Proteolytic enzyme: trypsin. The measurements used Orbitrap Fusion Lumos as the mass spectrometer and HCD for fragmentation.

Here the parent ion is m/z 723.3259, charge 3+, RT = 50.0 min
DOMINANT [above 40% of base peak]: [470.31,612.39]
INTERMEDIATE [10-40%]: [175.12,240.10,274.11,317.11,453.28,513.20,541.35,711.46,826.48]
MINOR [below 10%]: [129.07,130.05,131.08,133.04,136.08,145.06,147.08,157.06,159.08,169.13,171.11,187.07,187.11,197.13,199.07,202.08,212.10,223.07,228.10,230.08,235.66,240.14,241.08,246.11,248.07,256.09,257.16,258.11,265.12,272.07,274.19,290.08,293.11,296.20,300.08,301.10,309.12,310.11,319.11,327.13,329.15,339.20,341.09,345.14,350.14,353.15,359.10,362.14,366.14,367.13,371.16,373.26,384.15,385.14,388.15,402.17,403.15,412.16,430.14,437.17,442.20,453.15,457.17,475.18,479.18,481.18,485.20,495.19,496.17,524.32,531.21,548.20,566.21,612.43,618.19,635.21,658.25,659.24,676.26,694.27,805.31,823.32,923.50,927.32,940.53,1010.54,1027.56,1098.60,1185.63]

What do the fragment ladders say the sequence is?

With a charge of 3+, the precursor at m/z 723.3259 amounts to 2166.956 Da as a neutral molecule.

Beginning at water plus a proton (19.018), read the y ions from the C-terminus:
y1 175.12: +156.10 = R
y2 274.19: +99.07 = V
y3 373.26: +99.07 = V
y4 470.31: +97.05 = P
y5 541.35: +71.04 = A
y6 612.39: +71.04 = A
y7 711.46: +99.07 = V
y8 826.48: +115.02 = D
y9 940.53: +114.05 = N
y10 1027.56: +87.03 = S
y11 1098.60: +71.04 = A
y12 1185.63: +87.03 = S
The whole peptide (MH+) lies 982.33 above the last y ion, matching a gap (residues unknown)

Reading from the N-terminal end, the b series starts at a proton (1.007):
b2 258.11: +257.10 = a gap that fits A + W, or C(+57.02) + P, or E + Q (order open)
b3 345.14: +87.03 = S
b4 402.17: +57.03 = G
b5 531.21: +129.04 = E
b6 694.27: +163.06 = Y
b7 823.32: +129.05 = E

Between the cleavages of b 823.32 and y 1185.63, by the precursor mass: 160.02 = C(+57.02)

So far the sequence reads (257.10 Da)SGEYEC[+57.0215]SASNDVAAPVVR, with masses in place of the unread parts.

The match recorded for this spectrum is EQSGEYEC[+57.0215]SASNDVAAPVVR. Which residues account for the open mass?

The gap of 257.10 is EQ, calculated 257.101.
The whole peptide comes to 2166.949 Da, against 2166.956 measured.

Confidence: 99%
Labelled peaks:
int. SA-CO: 131.08
C(cam) immonium: 133.04
Y immonium: 136.08
int. SG: 145.06
int. SA: 159.08
int. PV-CO: 169.13
int. VA: 171.11
y1: 175.12
int. GE: 187.07
int. PV: 197.13
int. SN: 202.08
int. SAS-H2O: 228.10
int. ND: 230.08
y4²⁺: 235.66
b2-H2O: 240.10
int. AAP: 240.14
b2-NH3: 241.08
int. SAS: 246.11
int. C[+57.0215]S: 248.07
int. SGE-H2O: 256.09
y2-NH3: 257.16
b2: 258.11
int. EY-CO: 265.12
int. EC[+57.0215]-H2O: 272.07
int. SGE: 274.11
y2: 274.19
int. EC[+57.0215]: 290.08
int. EY: 293.11
int. PVV: 296.20
int. C[+57.0215]SA-H2O: 301.10
int. SND: 317.11
int. C[+57.0215]SA: 319.11
b3-H2O: 327.13
int. NDV: 329.15
int. VAAP: 339.20
b3: 345.14
int. GEY: 350.14
y3: 373.26
b4-H2O: 384.15
b4-NH3: 385.14
int. ASND: 388.15
b4: 402.17
int. SGEY: 437.17
int. YEC[+57.0215]: 453.15
y4-NH3: 453.28
y4: 470.31
int. GEYE: 479.18
b5-H2O: 513.20
y5-NH3: 524.32
b5: 531.21
y5: 541.35
y6: 612.39
b6-H2O: 676.26
b6: 694.27
y7: 711.46
b7-H2O: 805.31
b7: 823.32
y8: 826.48
y9-NH3: 923.50
y9: 940.53
y10-NH3: 1010.54
y10: 1027.56
y11: 1098.60
y12: 1185.63